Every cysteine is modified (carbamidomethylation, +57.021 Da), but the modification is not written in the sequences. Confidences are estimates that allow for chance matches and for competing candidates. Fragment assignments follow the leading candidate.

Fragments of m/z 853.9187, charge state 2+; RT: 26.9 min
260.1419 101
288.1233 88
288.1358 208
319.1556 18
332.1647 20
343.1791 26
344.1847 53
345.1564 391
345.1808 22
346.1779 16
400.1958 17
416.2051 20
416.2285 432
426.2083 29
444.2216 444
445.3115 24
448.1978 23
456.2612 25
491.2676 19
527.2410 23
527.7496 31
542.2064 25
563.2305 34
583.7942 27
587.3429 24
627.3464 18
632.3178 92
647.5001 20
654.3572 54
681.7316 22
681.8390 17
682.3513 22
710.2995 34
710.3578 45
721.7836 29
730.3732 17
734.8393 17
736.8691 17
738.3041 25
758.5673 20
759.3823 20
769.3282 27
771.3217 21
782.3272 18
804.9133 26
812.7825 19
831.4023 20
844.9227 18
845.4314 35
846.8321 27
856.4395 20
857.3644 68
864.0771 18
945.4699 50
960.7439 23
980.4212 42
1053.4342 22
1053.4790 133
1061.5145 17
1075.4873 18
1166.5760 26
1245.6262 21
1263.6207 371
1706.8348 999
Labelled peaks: 260.1419 [a(2)] | 288.1358 [b(2)] | 319.1556 [y(3)] | 345.1564 [b(3)] | 416.2285 [a(4)] | 426.2083 [b(4)-H2O] | 444.2216 [b(4)] | 448.1978 [y(4)] | 527.2410 [y(9)^2] | 563.2305 [y(5)] | 583.7942 [y(10)^2] | 632.3178 [y(11)^2] | 654.3572 [b(6)] | 681.8390 [y(12)^2] | 710.2995 [y(6)] | 710.3578 [y(13)^2] | 844.9227 [p-H2O^2] | 845.4314 [p-H2O^2 iso1] | 857.3644 [y(7)] | 1053.4790 [y(9)] | 1166.5760 [y(10)] | 1245.6262 [y(11)-H2O] | 1263.6207 [y(11)] | 1706.8348 [p]
Best hit: TWGVPLPVFFDEDGK
Confidence in the match: 99%
Modified residues: none
Chemical formula: C82H115N17O23
Theoretical neutral mass: 1705.8352 Da
Precursor mass error: -7.2 ppm
Share of listed intensity explained: 78%
Cleavages seen: 10 of 14
Source protein: Isoleucine--tRNA ligase (ileS, A0A6N2TDA5)
Residues: 464-478
Organism: Akkermansia muciniphila
Neutral mass: 1705.823 Da
Residues whose order the peaks leave open: T1-W2, P7-V8, D13-K15

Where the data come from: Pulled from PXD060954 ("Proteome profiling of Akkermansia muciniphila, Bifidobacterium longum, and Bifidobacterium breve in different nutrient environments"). The biological material was derived from Akkermansia muciniphila ATCC BAA-835. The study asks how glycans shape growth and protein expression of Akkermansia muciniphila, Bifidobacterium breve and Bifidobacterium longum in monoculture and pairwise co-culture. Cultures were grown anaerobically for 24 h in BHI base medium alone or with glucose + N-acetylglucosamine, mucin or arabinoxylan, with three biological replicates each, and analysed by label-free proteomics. Sample conditions: strain: ATCC BAA-835; treatment: monoculture; medium: BHI base medium; material: cell pellet; time: 24 h. enzyme=trypsin. Acquisition was done on timsTOF Pro.